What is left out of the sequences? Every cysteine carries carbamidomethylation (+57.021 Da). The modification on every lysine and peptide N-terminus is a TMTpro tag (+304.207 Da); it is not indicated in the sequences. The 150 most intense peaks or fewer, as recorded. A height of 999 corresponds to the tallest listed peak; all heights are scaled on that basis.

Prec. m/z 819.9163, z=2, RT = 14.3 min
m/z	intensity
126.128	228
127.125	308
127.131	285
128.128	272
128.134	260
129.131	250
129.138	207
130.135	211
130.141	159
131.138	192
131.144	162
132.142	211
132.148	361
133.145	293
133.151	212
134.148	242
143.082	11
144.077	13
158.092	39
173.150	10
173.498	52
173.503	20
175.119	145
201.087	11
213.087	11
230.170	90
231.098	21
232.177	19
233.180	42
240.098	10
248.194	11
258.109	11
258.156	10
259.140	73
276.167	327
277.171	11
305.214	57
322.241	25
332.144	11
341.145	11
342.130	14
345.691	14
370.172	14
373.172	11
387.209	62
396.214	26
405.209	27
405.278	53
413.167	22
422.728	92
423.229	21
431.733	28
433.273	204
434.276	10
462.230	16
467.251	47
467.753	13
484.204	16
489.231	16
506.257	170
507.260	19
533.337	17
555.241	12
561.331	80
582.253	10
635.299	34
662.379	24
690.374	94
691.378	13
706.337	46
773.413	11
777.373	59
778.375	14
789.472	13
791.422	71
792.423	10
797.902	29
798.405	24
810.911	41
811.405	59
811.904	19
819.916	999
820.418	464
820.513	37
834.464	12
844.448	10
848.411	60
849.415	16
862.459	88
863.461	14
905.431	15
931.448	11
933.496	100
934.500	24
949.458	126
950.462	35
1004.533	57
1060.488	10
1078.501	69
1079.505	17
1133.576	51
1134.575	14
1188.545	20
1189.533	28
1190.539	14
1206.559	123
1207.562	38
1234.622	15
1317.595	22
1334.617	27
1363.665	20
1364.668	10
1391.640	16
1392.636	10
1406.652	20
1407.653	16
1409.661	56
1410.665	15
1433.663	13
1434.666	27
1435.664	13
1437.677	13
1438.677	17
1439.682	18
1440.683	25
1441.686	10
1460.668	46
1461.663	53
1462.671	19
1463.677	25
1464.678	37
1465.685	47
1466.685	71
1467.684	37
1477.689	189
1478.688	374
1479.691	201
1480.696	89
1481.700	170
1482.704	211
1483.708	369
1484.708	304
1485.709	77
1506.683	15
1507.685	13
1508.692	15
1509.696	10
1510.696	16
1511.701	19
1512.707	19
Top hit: QQETAAAETETR
Reliability: firm
PTMs: only the fixed ones | Chemical formula: C60[13C]7H112N18[15N]2O27 | Monoisotopic mass: 1637.8181 Da | Intensity explained: 70% | Cleavages seen: 11 of 11 | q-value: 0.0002 | Protein's organism: Rattus norvegicus | Measured neutral mass: 1637.818 Da | Order not shown by the fragments: none
What each peak is:
126.128 reporter
127.125 reporter
127.131 reporter
128.128 reporter
128.134 reporter
129.131 reporter
129.138 reporter
130.135 reporter
130.141 reporter
131.138 reporter
131.144 reporter
132.142 reporter
132.148 reporter
133.145 reporter
133.151 reporter
134.148 reporter
143.082 internal AA
158.092 y1-NH3
175.119 y1
201.087 internal AE
213.087 internal ET-H2O
231.098 internal ET
240.098 internal QE-H2O
258.109 internal QE
258.156 y2-H2O
259.140 y2-NH3
276.167 y2
277.171 y2 13C
305.214 cleaved tag
332.144 internal TET
373.172 internal ETAA
405.209 y3
405.278 a1
433.273 b1
434.276 b1 13C
489.231 y4-NH3
506.257 y4
507.260 y4 13C
533.337 a2
561.331 b2
635.299 y5
662.379 a3
690.374 b3
691.378 b3 13C
706.337 y6
773.413 b4-H2O
777.373 y7
778.375 y7 13C
791.422 b4
792.423 b4 13C
810.911 prec-H2O++
811.405 prec-NH3++
811.904 prec-NH3++ 13C
819.916 prec++
820.418 prec++ 13C
834.464 a5
844.448 b5-H2O
848.411 y8
849.415 y8 13C
862.459 b5
863.461 b5 13C
931.448 y9-H2O
933.496 b6
934.500 b6 13C
949.458 y9
950.462 y9 13C
1004.533 b7
1060.488 y10-H2O
1078.501 y10
1079.505 y10 13C
1133.576 b8
1134.575 b8 13C
1188.545 y11-H2O
1189.533 y11-NH3
1190.539 y11-NH3 13C
1206.559 y11
1207.562 y11 13C
1234.622 b9
1363.665 b10
1364.668 b10 13C

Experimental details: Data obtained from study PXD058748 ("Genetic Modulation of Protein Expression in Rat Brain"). The analysed material came from Rattus norvegicus. Conditions of this sample: material: whole brain. Digestion of the proteins employed trypsin. Fragmentation by HCD; spectra measured on Orbitrap Fusion.